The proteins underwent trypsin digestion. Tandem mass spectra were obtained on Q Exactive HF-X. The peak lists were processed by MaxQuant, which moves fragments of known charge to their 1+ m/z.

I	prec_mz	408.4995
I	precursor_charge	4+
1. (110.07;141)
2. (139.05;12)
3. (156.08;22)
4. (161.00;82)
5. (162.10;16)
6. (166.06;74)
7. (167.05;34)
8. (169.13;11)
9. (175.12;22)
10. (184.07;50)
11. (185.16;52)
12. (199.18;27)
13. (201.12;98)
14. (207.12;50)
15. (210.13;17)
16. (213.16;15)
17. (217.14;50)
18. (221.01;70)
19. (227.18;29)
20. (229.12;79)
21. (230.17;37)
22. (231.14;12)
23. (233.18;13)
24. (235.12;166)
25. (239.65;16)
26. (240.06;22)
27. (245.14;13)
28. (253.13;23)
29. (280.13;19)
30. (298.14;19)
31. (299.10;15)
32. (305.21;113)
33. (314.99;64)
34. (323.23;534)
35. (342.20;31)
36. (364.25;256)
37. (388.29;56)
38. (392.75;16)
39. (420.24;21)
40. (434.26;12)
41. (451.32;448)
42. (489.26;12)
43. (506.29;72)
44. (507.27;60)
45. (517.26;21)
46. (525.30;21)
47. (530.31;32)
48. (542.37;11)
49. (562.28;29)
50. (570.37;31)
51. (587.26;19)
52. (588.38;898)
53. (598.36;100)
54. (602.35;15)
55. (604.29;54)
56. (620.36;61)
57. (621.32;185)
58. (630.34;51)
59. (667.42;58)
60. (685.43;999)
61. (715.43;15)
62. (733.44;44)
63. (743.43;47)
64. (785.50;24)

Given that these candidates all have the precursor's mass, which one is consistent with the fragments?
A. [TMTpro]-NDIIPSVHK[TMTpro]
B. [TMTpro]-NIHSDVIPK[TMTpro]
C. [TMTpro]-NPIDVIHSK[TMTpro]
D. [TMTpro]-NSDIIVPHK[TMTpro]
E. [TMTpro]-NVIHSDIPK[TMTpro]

D, that is, [TMTpro]-NSDIIVPHK[TMTpro].

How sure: 99%
Peak assignments:
immonium H 110.07
int. IV-CO 185.16
int. II-CO 199.18
int. DI-CO 201.12
int. PH-CO 207.12
int. IV 213.16
int. II 227.18
int. DI 229.12
int. PH 235.12
whole tag 305.21
int. DII 342.20
y4^2 392.75
y1 451.32
b2-NH3 489.26
b2 506.29
y2-H2O 570.37
y2 588.38
b3-NH3 604.29
b3 621.32
y3-H2O 667.42
y3 685.43